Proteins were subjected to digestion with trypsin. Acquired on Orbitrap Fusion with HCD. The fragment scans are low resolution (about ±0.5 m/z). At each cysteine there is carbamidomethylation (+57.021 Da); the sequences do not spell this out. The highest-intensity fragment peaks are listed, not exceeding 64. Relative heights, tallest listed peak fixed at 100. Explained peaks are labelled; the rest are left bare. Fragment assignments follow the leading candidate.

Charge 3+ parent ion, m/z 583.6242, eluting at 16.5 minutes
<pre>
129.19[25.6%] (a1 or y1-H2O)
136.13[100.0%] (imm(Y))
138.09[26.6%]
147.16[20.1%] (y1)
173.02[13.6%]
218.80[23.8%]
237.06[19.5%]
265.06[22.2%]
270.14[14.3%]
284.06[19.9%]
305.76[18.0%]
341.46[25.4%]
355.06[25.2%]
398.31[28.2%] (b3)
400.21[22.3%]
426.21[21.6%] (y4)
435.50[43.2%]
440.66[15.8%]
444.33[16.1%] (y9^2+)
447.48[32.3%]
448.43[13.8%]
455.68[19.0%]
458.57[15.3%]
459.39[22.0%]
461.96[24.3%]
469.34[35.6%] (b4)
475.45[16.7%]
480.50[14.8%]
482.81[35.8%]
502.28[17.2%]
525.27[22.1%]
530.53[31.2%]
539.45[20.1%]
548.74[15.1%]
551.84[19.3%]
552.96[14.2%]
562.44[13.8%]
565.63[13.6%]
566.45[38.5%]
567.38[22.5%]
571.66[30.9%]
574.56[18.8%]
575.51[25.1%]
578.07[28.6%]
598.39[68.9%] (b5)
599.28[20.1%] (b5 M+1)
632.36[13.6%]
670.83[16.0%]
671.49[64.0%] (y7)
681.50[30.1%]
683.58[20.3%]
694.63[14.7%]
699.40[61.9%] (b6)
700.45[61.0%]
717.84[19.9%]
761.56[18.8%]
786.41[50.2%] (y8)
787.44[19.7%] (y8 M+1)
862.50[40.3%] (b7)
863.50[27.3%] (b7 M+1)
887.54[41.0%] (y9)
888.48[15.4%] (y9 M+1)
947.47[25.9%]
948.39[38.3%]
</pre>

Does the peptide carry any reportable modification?
No, none.

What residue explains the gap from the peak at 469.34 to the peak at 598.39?
The residue mass of glutamate (E) is 129.04, which matches the gap of 129.05.

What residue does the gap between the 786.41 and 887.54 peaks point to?
It works out to 101.13, which fits threonine (T) (residue mass 101.05).

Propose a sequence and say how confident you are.
RLQAETYTDGSTAAHK
Match confidence: firm

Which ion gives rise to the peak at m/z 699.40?
m/z 699.40 is identified as b6, representing the first 6 residues (RLQAET), charge 1+.